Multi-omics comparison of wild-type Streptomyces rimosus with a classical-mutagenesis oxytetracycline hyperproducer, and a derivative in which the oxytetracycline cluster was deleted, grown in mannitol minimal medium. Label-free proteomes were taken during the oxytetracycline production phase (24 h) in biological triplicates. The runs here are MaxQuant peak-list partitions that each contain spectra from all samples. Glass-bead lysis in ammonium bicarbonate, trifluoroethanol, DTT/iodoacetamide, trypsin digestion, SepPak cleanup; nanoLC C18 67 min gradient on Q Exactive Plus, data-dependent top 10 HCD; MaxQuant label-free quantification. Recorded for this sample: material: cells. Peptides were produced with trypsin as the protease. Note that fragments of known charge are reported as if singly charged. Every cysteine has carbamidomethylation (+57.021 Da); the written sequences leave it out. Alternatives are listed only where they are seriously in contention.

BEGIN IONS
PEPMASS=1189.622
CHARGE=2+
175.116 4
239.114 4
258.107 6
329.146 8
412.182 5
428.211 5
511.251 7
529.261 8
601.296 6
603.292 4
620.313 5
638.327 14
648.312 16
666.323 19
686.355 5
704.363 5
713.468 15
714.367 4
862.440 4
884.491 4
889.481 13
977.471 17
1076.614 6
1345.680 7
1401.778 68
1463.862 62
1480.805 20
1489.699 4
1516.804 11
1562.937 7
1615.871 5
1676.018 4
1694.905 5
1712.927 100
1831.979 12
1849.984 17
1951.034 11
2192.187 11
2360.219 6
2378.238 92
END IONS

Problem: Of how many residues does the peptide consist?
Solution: A total of 23 residues.

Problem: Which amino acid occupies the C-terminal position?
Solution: That is arginine (R).

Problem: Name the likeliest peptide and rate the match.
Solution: ADAAVTHPVDPVEFTDALAGLLR (confidence 0.99)

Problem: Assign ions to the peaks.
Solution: 713.468 [y7] | 1076.614 [y10] | 1401.778 [y13] | 1516.804 [y14] | 1615.871 [y15] | 1712.927 [y16] | 1849.984 [y17] | 1951.034 [y18] | 2192.187 [y21] | 258.107 [b3] | 329.146 [b4] | 428.211 [b5] | 529.261 [b6] | 666.323 [b7] | 862.440 [b9] | 977.471 [b10] | 1694.905 [y16-18] | 1831.979 [y17-18] | 511.251 [b6-18] | 648.312 [b7-18] | 638.327 [a7] | 2378.238 [precursor] | 239.114 [internal TH]

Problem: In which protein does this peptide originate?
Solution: Response regulatory protein (SRIMR7_30270, A0ABY3Z808), residues 104 to 126.

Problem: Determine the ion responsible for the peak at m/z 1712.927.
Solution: m/z 1712.927 corresponds to y16, i.e. the last 16 residues (PVDPVEFTDALAGLLR), charge 1+.